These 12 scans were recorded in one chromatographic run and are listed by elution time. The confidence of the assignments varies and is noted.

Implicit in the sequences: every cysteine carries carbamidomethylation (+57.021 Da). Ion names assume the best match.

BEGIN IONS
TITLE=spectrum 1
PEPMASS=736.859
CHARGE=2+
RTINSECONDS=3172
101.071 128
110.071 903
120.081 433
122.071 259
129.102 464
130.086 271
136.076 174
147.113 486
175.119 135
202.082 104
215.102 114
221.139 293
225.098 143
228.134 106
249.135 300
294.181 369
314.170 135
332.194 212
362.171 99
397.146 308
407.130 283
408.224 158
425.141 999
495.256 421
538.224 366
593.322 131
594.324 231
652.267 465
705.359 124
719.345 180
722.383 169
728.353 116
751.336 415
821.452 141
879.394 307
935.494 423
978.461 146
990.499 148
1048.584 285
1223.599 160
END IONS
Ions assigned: 101.071 (immonium Q) | 110.071 (immonium H) | 120.081 (immonium F) | 129.102 (y1-H2O) | 130.086 (y1-NH3) | 147.113 (y1) | 202.082 (internal-SN) | 225.098 (internal-SH) | 228.134 (internal-LN) | 294.181 (y2) | 397.146 (a4) | 407.130 (b4-H2O) | 408.224 (y3) | 425.141 (b4) | 495.256 (y4) | 538.224 (b5) | 593.322 (y10++) | 594.324 (y5) | 652.267 (b6) | 705.359 (y6-NH3) | 722.383 (y6) | 728.353 (precursor-NH3++) | 751.336 (b7) | 821.452 (y7) | 879.394 (b8) | 935.494 (y8) | 978.461 (b9) | 1048.584 (y9)
Call: (fo)-GDSHLNVQVSNFK - 85%
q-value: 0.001

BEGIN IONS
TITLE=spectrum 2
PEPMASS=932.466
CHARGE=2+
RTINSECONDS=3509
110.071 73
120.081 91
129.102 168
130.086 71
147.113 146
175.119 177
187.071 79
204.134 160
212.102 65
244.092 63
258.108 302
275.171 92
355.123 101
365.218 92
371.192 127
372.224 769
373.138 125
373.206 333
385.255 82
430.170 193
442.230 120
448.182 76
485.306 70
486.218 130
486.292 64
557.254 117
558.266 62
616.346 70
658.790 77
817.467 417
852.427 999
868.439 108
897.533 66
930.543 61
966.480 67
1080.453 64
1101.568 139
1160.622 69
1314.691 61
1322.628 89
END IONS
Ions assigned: 110.071 (immonium H) | 175.119 (y1) | 258.108 (b3) | 355.123 (b4-H2O) | 373.138 (b4) | 385.255 (y3) | 486.218 (b5) | 557.254 (b6) | 817.467 (y7) | 930.543 (y8)
Call: (fo)-AASDIAM(ox)TELPPTHPIR - 85%
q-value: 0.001

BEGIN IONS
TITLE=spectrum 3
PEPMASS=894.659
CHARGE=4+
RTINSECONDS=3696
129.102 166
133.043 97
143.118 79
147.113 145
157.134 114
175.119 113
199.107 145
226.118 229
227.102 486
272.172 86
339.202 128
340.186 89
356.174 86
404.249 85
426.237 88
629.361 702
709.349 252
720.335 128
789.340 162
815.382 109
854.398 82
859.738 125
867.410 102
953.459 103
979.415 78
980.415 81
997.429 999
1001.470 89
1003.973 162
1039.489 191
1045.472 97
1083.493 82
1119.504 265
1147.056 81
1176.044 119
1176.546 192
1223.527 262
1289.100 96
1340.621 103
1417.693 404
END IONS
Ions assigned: 129.102 (y1-H2O) | 133.043 (immonium C(cam)) | 147.113 (y1) | 199.107 (internal-PE-CO) | 226.118 (b2) | 227.102 (internal-PE) | 339.202 (b3) | 340.186 (internal-PEL) | 404.249 (y3) | 426.237 (b4) | 629.361 (y5) | 709.349 (y12++) | 859.738 (y22+++) | 953.459 (y16++) | 979.415 (b13-H2O) | 980.415 (b13-NH3) | 997.429 (b13) | 1003.973 (y17++) | 1039.489 (y18++) | 1045.472 (y9) | 1119.504 (y19++) | 1176.044 (y20++) | 1176.546 (y20++ isotope) | 1223.527 (b15) | 1289.100 (y22++) | 1417.693 (y12)
Call: PQLSGGGGGGGGDPELCATDEMIPFKDEGDPQKEK isolated at M+2 - 90%
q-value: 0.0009

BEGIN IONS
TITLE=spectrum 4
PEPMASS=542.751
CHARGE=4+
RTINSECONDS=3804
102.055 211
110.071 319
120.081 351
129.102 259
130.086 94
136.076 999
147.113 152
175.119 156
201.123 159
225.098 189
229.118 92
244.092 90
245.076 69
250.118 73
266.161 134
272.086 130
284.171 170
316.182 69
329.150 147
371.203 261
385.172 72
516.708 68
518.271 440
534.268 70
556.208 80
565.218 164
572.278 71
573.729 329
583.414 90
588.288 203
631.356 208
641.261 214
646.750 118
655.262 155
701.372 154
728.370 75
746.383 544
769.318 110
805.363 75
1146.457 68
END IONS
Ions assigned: 102.055 (immonium E) | 110.071 (immonium H) | 120.081 (immonium F) | 129.102 (y1-H2O) | 130.086 (y1-NH3) | 136.076 (immonium Y) | 147.113 (y1) | 201.123 (internal-LD-CO) | 225.098 (internal-SH) | 229.118 (internal-LD) | 244.092 (internal-EN) | 245.076 (internal-DE) | 266.161 (y2-H2O) | 284.171 (y2) | 316.182 (y5++) | 371.203 (y3) | 516.708 (b9++) | 518.271 (y4) | 565.218 (b10-NH3++) | 573.729 (b10++) | 631.356 (y5) | 646.750 (b11-NH3++) | 655.262 (b11++) | 728.370 (y6-H2O) | 746.383 (y6) | 769.318 (b13++) | 1146.457 (b10)
Call: (fo)-GDSKKDDEENYLDLFSHK - 80%

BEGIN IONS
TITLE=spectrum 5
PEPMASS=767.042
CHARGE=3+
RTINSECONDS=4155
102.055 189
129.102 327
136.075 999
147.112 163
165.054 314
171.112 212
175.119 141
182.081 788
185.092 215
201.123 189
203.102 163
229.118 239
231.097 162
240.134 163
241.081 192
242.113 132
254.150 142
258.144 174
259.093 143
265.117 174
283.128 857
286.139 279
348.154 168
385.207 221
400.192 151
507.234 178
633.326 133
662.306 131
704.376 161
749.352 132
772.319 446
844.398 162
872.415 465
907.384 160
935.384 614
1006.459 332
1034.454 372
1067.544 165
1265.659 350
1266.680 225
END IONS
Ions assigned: 102.055 (immonium E) | 129.102 (y1-H2O) | 136.075 (immonium Y) | 147.112 (y1) | 258.144 (y2-H2O) | 286.139 (internal-PTS) | 385.207 (internal-VPTS) | 400.192 (b3) | 633.326 (y11++) | 704.376 (y6) | 772.319 (b7) | 907.384 (a8) | 935.384 (b8) | 1006.459 (a9) | 1034.454 (b9) | 1067.544 (y9) | 1265.659 (y11)
Call: RQN(deam)GEEGYVPTSYIDVTLEK - 90%

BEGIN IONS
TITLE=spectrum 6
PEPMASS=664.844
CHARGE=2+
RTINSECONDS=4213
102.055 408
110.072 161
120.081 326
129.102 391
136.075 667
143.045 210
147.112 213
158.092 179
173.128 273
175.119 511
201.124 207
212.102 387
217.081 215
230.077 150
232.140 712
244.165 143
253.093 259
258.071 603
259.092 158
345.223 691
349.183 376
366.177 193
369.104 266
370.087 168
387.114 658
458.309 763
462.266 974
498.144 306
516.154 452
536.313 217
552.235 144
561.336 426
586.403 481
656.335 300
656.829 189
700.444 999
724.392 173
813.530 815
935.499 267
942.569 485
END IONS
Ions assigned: 102.055 (immonium E) | 143.045 (b1) | 158.092 (y1-NH3) | 175.119 (y1) | 230.077 (a2) | 232.140 (y2) | 258.071 (b2) | 259.092 (internal-EE) | 345.223 (y3) | 369.104 (b3-H2O) | 370.087 (b3-NH3) | 387.114 (b3) | 458.309 (y4) | 498.144 (b4-H2O) | 516.154 (b4) | 536.313 (y9++) | 586.403 (y5) | 656.335 (precursor-NH3++) | 700.444 (y6) | 813.530 (y7) | 942.569 (y8)
Call: (fo)-NDEELNKLLGR - 90%
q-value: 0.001

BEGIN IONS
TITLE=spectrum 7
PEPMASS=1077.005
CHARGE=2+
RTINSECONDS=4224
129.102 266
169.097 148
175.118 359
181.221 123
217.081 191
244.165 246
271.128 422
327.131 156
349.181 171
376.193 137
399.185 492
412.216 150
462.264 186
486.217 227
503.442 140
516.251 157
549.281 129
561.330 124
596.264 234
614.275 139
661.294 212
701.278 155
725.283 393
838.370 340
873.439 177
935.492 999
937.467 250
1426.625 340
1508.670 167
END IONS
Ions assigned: 175.118 (y1) | 217.081 (internal-DT) | 271.128 (b2) | 376.193 (y3) | 399.185 (b3) | 486.217 (b4) | 596.264 (b5-H2O) | 614.275 (b5) | 661.294 (y12-H2O++) | 725.283 (y6) | 838.370 (y7) | 873.439 (y8-CH4SO) | 1426.625 (y13)
Call: (fo)-ELQSQISDTSVVLSM(ox)DNSR - 90%
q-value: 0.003

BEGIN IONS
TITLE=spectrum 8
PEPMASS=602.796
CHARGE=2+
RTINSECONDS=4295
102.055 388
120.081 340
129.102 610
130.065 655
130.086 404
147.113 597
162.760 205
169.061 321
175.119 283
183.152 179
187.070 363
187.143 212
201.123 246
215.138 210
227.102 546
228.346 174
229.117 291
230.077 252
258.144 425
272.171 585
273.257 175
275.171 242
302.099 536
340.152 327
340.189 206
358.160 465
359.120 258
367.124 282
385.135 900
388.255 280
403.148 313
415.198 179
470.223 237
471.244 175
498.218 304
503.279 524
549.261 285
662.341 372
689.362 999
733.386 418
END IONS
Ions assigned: 129.102 (y1-H2O) | 130.086 (y1-NH3) | 147.113 (y1) | 169.061 (b2-H2O) | 187.070 (b2) | 187.143 (internal-TL-CO) | 201.123 (internal-DI-CO) | 215.138 (internal-TL) | 229.117 (internal-DI) | 258.144 (y2-NH3) | 275.171 (y2) | 302.099 (b3) | 385.135 (b4-H2O) | 388.255 (y3) | 403.148 (b4) | 415.198 (internal-LWD) | 498.218 (b5-H2O) | 503.279 (y4) | 689.362 (y5)
Call: (fo)-SADTLWDIQK - 90%
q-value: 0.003

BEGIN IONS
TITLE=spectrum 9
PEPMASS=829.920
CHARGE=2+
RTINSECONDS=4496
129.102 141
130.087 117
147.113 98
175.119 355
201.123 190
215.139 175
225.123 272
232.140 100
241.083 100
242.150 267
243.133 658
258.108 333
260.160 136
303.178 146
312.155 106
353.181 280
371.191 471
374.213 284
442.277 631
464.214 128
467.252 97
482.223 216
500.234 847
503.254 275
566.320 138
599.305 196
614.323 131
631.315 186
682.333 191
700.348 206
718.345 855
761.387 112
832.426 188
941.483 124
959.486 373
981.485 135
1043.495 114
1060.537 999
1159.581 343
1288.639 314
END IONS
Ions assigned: 175.119 (y1) | 201.123 (internal-VT) | 215.139 (a2) | 225.123 (b2-H2O) | 242.150 (internal-LQ) | 243.133 (b2) | 258.108 (internal-QE) | 303.178 (y2) | 353.181 (b3-H2O) | 371.191 (b3) | 374.213 (y3) | 482.223 (b4-H2O) | 500.234 (b4) | 503.254 (y4) | 599.305 (b5) | 631.315 (y5) | 682.333 (b6-H2O) | 700.348 (b6) | 718.345 (y6) | 941.483 (b8) | 959.486 (y8) | 1043.495 (y9-NH3) | 1060.537 (y9) | 1288.639 (y11)
Call: (fo)-TLQEVTQLSQEAQR - 85%
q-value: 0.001

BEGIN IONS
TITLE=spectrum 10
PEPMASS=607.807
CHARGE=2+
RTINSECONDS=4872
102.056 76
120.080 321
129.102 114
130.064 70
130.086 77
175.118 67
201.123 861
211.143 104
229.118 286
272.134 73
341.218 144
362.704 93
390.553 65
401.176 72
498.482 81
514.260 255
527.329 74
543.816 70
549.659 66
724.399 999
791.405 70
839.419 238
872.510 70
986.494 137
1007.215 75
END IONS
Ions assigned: 102.056 (immonium E) | 120.080 (immonium F) | 175.118 (y1) | 201.123 (a2) | 211.143 (internal-PI) | 229.118 (b2) | 272.134 (y2) | 362.704 (y6++) | 401.176 (y3) | 514.260 (y4) | 724.399 (y6) | 839.419 (y7) | 986.494 (y8)
Call: DLFDPIIED(-h2o)R - 85%
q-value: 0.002

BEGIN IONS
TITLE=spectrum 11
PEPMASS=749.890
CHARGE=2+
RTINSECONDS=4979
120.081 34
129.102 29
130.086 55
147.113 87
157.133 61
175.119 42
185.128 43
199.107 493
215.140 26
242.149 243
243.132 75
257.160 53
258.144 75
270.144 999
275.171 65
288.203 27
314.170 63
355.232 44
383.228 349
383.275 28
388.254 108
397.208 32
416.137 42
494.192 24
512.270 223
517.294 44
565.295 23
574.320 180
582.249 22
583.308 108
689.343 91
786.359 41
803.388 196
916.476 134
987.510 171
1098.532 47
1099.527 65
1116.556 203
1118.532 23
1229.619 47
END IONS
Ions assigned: 129.102 (y1-H2O) | 130.086 (y1-NH3) | 147.113 (y1) | 157.133 (internal-AI-CO) | 185.128 (internal-AI) | 199.107 (b2) | 215.140 (internal-IE-CO) | 242.149 (a3) | 243.132 (internal-IE) | 257.160 (y2-H2O) | 258.144 (y2-NH3) | 270.144 (b3) | 275.171 (y2) | 314.170 (internal-AIE) | 355.232 (a4) | 383.228 (b4) | 388.254 (y3) | 416.137 (internal-NDGE) | 512.270 (b5) | 517.294 (y4) | 565.295 (b6-H2O) | 574.320 (y5) | 583.308 (b6) | 689.343 (y6) | 786.359 (y7-NH3) | 803.388 (y7) | 916.476 (y8) | 987.510 (y9) | 1098.532 (y10-H2O) | 1099.527 (y10-NH3) | 1116.556 (y10)
Call: (fo)-VAAIEALNDGELQK - 90%
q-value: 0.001

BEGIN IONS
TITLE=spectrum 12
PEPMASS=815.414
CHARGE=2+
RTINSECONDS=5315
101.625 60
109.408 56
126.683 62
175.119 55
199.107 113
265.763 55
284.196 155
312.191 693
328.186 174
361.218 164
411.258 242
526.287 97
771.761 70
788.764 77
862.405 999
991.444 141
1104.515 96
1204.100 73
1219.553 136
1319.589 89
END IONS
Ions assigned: 175.119 (y1) | 199.107 (b2) | 284.196 (a3) | 312.191 (b3) | 328.186 (internal-LVD) | 361.218 (y3) | 411.258 (b4) | 526.287 (b5) | 862.405 (y8) | 991.444 (y9) | 1104.515 (y10) | 1219.553 (y11)
Call: (fo)-AVLVDLEPGTMDSVR - 90%
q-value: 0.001

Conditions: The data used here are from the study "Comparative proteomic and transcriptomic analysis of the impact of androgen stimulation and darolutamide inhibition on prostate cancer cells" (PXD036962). The sample comes from Homo sapiens. The sample: strain: VCaP; material: prostate cancer cell line. Cleaved with trypsin. The mass spectrometer used was Q Exactive Plus, with HCD as the fragmentation method.